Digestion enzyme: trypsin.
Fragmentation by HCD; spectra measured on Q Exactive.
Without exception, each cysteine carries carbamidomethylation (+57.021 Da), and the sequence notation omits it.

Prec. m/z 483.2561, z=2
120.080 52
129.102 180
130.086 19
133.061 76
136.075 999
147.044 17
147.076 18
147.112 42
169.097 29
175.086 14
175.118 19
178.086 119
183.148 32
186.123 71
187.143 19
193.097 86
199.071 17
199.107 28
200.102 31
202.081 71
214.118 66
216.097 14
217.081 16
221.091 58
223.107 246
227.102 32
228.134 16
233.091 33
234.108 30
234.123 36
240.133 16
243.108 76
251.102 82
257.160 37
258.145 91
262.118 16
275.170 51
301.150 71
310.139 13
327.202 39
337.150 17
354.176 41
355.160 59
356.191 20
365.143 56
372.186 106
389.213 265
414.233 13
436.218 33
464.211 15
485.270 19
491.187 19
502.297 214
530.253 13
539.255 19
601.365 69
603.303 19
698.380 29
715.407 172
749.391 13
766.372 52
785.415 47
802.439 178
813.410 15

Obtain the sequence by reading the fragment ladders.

In neutral form, the 2+ precursor at m/z 483.2561 has a mass of 964.498 Da.

y ions in order from the C-terminus, measured from water plus a proton (19.018):
y1 147.112: +128.094 = K
y2 275.170: +128.058 = Q
y3 389.213: +114.043 = N
y4 502.297: +113.084 = L/I
y5 601.365: +99.068 = V
y6 715.407: +114.042 = N
y7 802.439: +87.032 = S
Remaining mass between the last y ion and MH+: 163.07 = Y

We read the b series from the N-terminus, starting from a proton (1.007):
b2 251.102: +250.095 = a gap that may be S + Y (this step gives no order)
b3 365.143: +114.041 = N
b4 464.211: +99.068 = V

The matched sequence, YSNVINQK, has a theoretical mass of 964.498 Da. Caveat: nothing in these steps tells L from I.

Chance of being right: 0.99
Fragment ions:
147.112 y1
275.170 y2
389.213 y3
502.297 y4
601.365 y5
715.407 y6
802.439 y7
251.102 b2
365.143 b3
464.211 b4
129.102 y1-18
130.086 y1-17
257.160 y2-18
258.145 y2-17
372.186 y3-17
485.270 y4-17
698.380 y6-17
785.415 y7-17
233.091 b2-18
223.107 a2
337.150 a3
436.218 a4
186.123 NV-28 internal
202.081 SN internal
214.118 NV internal
228.134 IN internal
243.108 NQ internal
301.150 SNV internal
327.202 NVI internal
356.191 INQ internal
414.233 SNVI internal
136.075 imm. Y